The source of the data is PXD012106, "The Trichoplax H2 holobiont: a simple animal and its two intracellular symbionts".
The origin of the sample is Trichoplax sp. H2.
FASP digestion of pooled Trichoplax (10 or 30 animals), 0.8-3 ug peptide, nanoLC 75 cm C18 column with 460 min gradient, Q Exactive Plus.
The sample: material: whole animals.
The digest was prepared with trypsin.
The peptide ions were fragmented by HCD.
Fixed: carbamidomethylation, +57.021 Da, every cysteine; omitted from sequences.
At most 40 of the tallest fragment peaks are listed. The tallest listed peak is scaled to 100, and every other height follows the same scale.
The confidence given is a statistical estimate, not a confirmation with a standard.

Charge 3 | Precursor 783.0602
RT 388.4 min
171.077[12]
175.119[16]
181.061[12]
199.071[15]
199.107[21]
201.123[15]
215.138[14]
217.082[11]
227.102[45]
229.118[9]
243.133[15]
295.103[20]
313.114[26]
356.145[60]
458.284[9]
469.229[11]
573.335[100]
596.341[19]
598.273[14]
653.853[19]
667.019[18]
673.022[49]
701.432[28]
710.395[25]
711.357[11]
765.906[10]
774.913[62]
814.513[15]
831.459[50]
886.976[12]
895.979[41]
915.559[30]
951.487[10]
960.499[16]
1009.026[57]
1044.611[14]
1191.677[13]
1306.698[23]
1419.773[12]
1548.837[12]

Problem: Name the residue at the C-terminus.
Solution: The residue is arginine (R).

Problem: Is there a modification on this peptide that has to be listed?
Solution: No, there is none to report.

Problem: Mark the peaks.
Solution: 175.119 is y1+; 199.071 is b2-H2O+; 199.107 is int PE-CO; 201.123 is int ID-CO; 215.138 is int TL; 217.082 is b2+; 227.102 is int PE; 229.118 is int ID; 243.133 is int EI; 313.114 is b3-H2O+; 356.145 is int PEE; 458.284 is y8++; 469.229 is int PEEI; 573.335 is y5+; 596.341 is y10++; 598.273 is int PEEIE; 653.853 is y11++; 673.022 is y17+++; 701.432 is y6+; 710.395 is y12++; 711.357 is int PEEIEI; 765.906 is y13-H2O++; 774.913 is y13++; 814.513 is y7+; 831.459 is y14++; 886.976 is y15-H2O++; 895.979 is y15++; 915.559 is y8+; 951.487 is y16-H2O++; 960.499 is y16++; 1009.026 is y17++; 1044.611 is y9+; 1191.677 is y10+; 1306.698 is y11+; 1419.773 is y12+; 1548.837 is y13+

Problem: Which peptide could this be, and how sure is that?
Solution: ESNPEEIEIDFETLKPSTLR [99%]